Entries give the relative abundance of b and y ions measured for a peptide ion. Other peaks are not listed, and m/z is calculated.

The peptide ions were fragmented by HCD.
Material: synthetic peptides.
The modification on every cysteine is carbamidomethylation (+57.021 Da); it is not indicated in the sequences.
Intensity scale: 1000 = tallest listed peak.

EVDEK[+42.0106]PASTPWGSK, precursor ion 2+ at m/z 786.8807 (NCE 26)
(229.12 20) b2,(291.17 30) y3,(344.15 20) b3,
(465.74 20) y9++,(473.19 40) b4,(550.79 80) y10++,
(574.30 140) y5,(615.31 20) y11++,(643.29 100) b5,
(672.83 10) y12++,(675.35 50) y6,(762.38 60) y7,
(833.42 30) y8,(930.47 1000) y9,(1100.57 90) y10,
(1229.62 20) y11,(1344.64 40) y12

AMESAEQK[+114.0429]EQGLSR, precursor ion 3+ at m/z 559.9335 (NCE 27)
(175.12 70) y1,(203.08 400) b2,(262.15 250) y2,
(332.13 100) b3,(375.24 50) y3,(419.16 30) b4,
(432.26 480) y4,(466.25 120) y7++,(490.20 20) b5,
(530.28 100) y8++,(560.32 620) y5,(594.80 130) y9++,
(619.24 30) b6,(630.32 200) y10++,(673.84 610) y11++,
(689.36 400) y6,(738.36 1000) y12++,(747.30 20) b7,
(803.88 90) y13++,(931.50 190) y7,(1059.55 90) y8,
(1188.60 50) y9

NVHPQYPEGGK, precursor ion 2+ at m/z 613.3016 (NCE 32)
(147.11 80) y1,(204.13 80) y2,(214.12 50) b2,
(261.16 280) y3,(351.18 650) b3,(390.20 30) y4,
(438.22 200) y8++,(487.25 580) y5,(506.75 560) y9++,
(511.74 30) b9++,(556.28 20) y10++,(576.29 50) b5,
(650.31 220) y6,(739.35 100) b6,(778.37 60) y7,
(875.43 1000) y8,(965.45 40) b8,(1012.48 80) y9,
(1022.47 20) b9,(1079.49 20) b10

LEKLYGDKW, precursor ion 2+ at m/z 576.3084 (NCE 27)
(205.10 1000) y1,(243.13 370) b2,(333.19 290) y2,
(371.23 160) b3,(448.22 70) y3,(455.25 850) y7++,
(474.26 180) b8++,(484.31 540) b4,(505.24 450) y4,
(519.77 300) y8++,(647.38 200) b5,(668.30 870) y5,
(704.40 70) b6,(781.39 790) y6,(819.42 310) b7,
(909.48 750) y7,(1038.53 250) y8